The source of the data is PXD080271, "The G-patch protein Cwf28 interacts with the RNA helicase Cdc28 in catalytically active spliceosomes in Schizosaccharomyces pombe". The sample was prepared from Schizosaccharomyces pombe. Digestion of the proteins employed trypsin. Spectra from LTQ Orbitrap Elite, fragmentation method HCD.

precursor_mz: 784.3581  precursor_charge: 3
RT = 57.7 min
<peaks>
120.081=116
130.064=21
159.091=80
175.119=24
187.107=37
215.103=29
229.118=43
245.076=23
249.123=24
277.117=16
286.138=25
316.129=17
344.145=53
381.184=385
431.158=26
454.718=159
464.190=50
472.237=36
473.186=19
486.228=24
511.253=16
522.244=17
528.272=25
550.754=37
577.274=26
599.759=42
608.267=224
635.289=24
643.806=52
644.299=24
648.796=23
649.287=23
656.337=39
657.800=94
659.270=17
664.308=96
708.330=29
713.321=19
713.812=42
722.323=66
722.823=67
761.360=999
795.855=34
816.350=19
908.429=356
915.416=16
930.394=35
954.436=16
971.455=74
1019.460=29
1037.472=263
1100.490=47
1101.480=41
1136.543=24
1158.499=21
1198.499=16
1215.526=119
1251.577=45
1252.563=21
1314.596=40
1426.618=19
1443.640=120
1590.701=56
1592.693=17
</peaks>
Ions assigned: 175.12 = y1 +R, 464.19 = y3 +C(cam)E, 577.27 = y4 +I, 664.31 = y5 +S, 761.36 = y6 +P, 381.18 = y6^2, 908.43 = y7 +F, 454.72 = y7^2, 1037.47 = y8 +E, 1136.54 = y9 +V, 1251.58 = y10 +D, 286.14 = b3 +GDI, 528.27 = b5 +NK, 656.34 = b6 +Q, 971.46 = b8 +EW, 486.23 = b8^2, 1100.49 = b9 +E, 550.75 = b9^2, 1215.53 = b10 +D, 608.27 = b10^2, 1314.60 = b11 +V, 657.80 = b11^2, 1443.64 = b12 +E, 722.32 = b12^2, 1590.70 = b13 +F, 795.86 = b13^2, 1019.46 = y8-H2O, 511.25 = b5-NH3, 954.44 = b8-NH3, 1198.50 = b10-NH3, 599.76 = b10-NH3^2, 648.80 = b11-H2O^2, 649.29 = b11-NH3^2, 1426.62 = b12-NH3, 713.32 = b12-H2O^2, 713.81 = b12-NH3^2, 187.11 = int DV-CO, 215.10 = int DV, 229.12 = int DI, 245.08 = int ED, 249.12 = int EF-CO, 277.12 = int EF, 316.13 = int EW, 344.15 = int EDV, 431.16 = int WED, 473.19 = int EDVE, 120.08 = immonium F, 159.09 = immonium W, 722.82 = b12^2+i
Shortlist:
* GDINKQEWEDVEFPSIC(cam)ER	0.99
Elemental formula: C101H151N27O36S
Calculated monoisotopic mass: 2350.0536 Da
Precursor mass error: -0.5 ppm
Explained intensity: 92%
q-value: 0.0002
Taxon: Schizosaccharomyces pombe
Observed mass: 2350.052 Da